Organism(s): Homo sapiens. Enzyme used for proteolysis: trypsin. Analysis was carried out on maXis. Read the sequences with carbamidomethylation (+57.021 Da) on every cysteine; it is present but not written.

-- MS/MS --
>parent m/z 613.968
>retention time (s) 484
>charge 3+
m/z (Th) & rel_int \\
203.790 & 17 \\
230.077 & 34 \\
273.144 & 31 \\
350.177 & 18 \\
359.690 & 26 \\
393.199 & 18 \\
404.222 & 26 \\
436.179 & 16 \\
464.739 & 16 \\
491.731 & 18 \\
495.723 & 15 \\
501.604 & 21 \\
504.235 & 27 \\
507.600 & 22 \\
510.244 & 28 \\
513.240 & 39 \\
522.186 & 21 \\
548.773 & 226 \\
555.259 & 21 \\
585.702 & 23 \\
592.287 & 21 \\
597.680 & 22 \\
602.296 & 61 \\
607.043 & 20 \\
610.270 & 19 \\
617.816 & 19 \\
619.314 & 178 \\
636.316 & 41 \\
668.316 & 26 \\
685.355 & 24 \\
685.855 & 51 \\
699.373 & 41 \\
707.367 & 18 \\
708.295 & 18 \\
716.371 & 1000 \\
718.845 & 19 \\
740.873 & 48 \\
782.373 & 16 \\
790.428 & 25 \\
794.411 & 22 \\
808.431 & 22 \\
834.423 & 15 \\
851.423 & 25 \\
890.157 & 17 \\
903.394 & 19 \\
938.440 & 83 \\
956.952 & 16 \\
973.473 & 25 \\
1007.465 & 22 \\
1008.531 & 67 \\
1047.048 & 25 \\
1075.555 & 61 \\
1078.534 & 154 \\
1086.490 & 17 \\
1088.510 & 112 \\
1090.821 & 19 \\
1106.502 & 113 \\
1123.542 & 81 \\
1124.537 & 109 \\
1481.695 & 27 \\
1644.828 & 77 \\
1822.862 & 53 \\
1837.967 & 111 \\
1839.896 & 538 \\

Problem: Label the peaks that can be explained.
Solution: y4 at 404.222; y6 at 619.314; y7 at 716.371; y13²⁺ at 685.355; b2 at 230.077; b8 at 938.440; b9²⁺ at 513.240; b10 at 1124.537; b12²⁺ at 668.316; b13²⁺ at 718.845; y6-NH3 at 602.296; y7-NH3²⁺ at 350.177; y14-NH3²⁺ at 740.873; b6-H2O²⁺ at 359.690; b9-H2O at 1007.465; b9-H2O²⁺ at 504.235; b10-H2O at 1106.502; p at 1839.896

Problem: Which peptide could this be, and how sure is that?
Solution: {"DNLQHKDSSVPNTGTAR": 0.99}

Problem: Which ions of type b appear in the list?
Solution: b2, b8, b9, b10, b12 and b13.

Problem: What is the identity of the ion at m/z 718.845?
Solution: The ion b13²⁺ gives the peak at m/z 718.845; it corresponds to the first 13 residues (DNLQHKDSSVPNT), charge 2+.